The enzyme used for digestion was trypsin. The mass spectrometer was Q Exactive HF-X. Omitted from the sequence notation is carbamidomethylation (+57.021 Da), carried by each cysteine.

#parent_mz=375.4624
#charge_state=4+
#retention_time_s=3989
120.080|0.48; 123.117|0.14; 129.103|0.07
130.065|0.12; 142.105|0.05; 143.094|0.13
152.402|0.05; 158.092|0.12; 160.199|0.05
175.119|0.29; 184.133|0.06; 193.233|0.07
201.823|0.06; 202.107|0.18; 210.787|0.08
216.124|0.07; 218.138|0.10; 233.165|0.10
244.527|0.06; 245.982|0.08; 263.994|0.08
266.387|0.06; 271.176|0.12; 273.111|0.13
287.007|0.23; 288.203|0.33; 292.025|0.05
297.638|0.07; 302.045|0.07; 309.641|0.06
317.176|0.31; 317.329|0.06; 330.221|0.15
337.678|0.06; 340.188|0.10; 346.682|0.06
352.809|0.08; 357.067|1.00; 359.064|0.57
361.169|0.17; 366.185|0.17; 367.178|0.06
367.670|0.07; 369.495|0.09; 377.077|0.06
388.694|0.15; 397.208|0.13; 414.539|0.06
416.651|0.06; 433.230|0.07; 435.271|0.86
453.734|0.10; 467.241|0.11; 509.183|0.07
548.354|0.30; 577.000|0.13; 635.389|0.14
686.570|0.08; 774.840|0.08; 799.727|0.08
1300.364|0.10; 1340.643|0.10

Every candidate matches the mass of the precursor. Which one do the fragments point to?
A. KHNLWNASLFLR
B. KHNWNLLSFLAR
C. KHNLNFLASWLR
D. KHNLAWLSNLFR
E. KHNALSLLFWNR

Answer: A
b and y ions matched: 8 for A, 2 for B, 2 for C, 3 for D and 1 for E.

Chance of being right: 0.99
Assignments: y(3) 435.271; imm F 120.080; y(2) 288.203; y(4) 548.354; y(1) 175.119; b(6)-NH3²⁺ 388.694; y(5) 635.389; b(6)²⁺ 397.208; y(2)-NH3 271.176; y(1)-NH3 158.092; b(8)-H2O²⁺ 467.241; b(5)²⁺ 340.188; y(3)²⁺ 218.138